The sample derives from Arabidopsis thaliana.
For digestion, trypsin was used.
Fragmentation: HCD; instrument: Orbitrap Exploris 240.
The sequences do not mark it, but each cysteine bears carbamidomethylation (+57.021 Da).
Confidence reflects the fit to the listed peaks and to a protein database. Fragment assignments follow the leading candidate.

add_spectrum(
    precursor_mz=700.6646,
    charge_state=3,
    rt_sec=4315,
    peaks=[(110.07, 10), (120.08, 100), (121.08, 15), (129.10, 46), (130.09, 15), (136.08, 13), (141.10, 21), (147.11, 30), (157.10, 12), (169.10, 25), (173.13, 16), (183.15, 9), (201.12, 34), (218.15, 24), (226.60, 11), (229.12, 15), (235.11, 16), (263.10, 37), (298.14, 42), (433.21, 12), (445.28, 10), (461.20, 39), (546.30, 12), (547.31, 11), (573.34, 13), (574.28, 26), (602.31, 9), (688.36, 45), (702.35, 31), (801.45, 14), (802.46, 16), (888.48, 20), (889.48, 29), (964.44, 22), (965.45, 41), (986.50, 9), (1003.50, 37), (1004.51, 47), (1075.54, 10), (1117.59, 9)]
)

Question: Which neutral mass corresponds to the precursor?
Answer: The calculation (m/z − 1.00728) × 3 returns 2098.972 Da.

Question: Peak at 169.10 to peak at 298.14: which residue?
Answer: Delta = 129.04; match: glutamate (E) (residue mass 129.04).

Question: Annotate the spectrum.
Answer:
147.11	y1
218.15	y2
445.28	y4
573.34	y5
688.36	y6
801.45	y7
169.10	b2
298.14	b3
461.20	b4
702.35	b6
129.10	y1-18
130.09	y1-17
201.12	y2-17
141.10	a2
433.21	a4
229.12	int. LD
235.11	int. DF-28
263.10	int. DF
120.08	immonium F
136.08	immonium Y

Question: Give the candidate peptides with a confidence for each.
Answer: PAEYLQYDFDGLDQNLAK
Reliability: 90%

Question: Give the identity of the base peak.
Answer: m/z 120.08: immonium F, the immonium ion of phenylalanine.

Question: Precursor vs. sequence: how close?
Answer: Computed m/z 700.6689, giving -6.1 ppm error.

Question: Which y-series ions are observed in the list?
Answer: y1, y2, y4, y5, y6 and y7.